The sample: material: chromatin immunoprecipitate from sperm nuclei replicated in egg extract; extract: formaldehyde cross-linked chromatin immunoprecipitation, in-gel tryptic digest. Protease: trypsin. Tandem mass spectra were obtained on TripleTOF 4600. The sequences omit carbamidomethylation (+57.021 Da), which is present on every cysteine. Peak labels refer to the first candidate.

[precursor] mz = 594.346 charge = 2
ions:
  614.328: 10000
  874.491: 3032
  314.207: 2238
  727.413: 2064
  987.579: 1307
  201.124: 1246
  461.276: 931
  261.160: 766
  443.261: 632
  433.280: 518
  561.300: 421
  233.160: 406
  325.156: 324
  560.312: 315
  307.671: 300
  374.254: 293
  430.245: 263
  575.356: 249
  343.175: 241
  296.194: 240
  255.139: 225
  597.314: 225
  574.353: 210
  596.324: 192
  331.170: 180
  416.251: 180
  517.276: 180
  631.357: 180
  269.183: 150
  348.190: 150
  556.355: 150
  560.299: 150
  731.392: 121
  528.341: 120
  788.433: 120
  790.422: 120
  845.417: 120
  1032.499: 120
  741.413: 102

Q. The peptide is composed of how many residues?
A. Length: 11 residues.

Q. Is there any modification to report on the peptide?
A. No reportable modification.

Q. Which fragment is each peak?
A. {"614.328": "y6", "874.491": "y8", "314.207": "b3", "727.413": "y7", "987.579": "y9", "201.124": "b2", "461.276": "b4", "261.160": "int. LF", "443.261": "b4-H2O", "433.280": "a4", "307.671": "y6²⁺", "430.245": "y4", "296.194": "b3-H2O", "574.353": "b5", "596.324": "y6-H2O", "517.276": "y5", "556.355": "b5-H2O"}

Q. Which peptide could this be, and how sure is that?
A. SILFIPSSAPR
Probability correct: 99%
Close rivals: -